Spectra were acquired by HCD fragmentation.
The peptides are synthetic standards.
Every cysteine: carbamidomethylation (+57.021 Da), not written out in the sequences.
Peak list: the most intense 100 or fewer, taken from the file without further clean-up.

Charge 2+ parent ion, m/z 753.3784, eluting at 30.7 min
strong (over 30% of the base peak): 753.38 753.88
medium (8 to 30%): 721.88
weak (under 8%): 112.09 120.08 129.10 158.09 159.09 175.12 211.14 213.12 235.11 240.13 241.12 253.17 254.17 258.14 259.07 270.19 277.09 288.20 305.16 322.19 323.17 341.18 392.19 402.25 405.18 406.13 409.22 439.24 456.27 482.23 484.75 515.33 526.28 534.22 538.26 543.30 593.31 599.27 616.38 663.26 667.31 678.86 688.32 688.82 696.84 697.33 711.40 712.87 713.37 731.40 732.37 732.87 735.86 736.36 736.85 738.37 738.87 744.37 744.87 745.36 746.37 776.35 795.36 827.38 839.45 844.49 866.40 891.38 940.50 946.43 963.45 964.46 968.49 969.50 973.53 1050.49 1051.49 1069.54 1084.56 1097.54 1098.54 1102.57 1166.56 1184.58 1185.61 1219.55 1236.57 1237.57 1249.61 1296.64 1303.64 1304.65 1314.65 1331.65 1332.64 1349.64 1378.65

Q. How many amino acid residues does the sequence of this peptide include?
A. Residues: 12.

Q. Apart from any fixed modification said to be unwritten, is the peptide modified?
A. None.

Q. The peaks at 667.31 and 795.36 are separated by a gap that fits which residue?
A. That is a gap of 128.05, so it matches glutamine (Q) (residue mass 128.06).

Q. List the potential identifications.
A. LRWSPAQEESFR
Chance of being right: 99%

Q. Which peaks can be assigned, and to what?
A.
753.88 parent++ iso1
753.38 parent++
253.17 b2-NH3+
744.87 parent-NH3++
963.45 y8+
175.12 y1+
1236.57 y10+
409.22 y3+
1237.57 y10+ iso1
270.19 b2+
744.37 parent-H2O++
1050.49 y9+
538.26 y4+
1097.54 b9+
964.46 y8+ iso1
688.32 y11-NH3++
968.49 b8+
543.30 b4+
120.08 imm. F
305.16 y2-NH3+
1051.49 y9+ iso1
839.45 b7+
482.23 y8++
1303.64 a11+
711.40 b6+
688.82 y11-NH3++ iso1
159.09 imm. W
158.09 y1-NH3+
1098.54 b9+ iso1
1184.58 b10+
667.31 y5+
439.24 b3-NH3+
1069.54 a9+
392.19 y3-NH3+
1331.65 b11+
969.50 b8+ iso1
940.50 a8+
696.84 y11++
795.36 y6+
526.28 b4-NH3+
866.40 y7+
322.19 y2+
1332.64 b11+ iso1
1304.65 a11+ iso1
697.33 y11++ iso1
946.43 y8-NH3+
254.17 b2-NH3+ iso1
1166.56 b10-H2O+
484.75 b8++
456.27 b3+
112.09 imm. R-NH3

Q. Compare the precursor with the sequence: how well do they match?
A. A theoretical m/z of 753.3784 puts the error at 0.0 ppm.

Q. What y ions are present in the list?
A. y1, y2, y3, y4, y5, y6, y7, y8, y9, y10 and y11.

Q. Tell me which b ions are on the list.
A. b2, b3, b4, b6, b7, b8, b9, b10 and b11.

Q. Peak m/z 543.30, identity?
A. The annotation at m/z 543.30 is b4+, which stands for the first 4 residues (LRWS), charge 1+.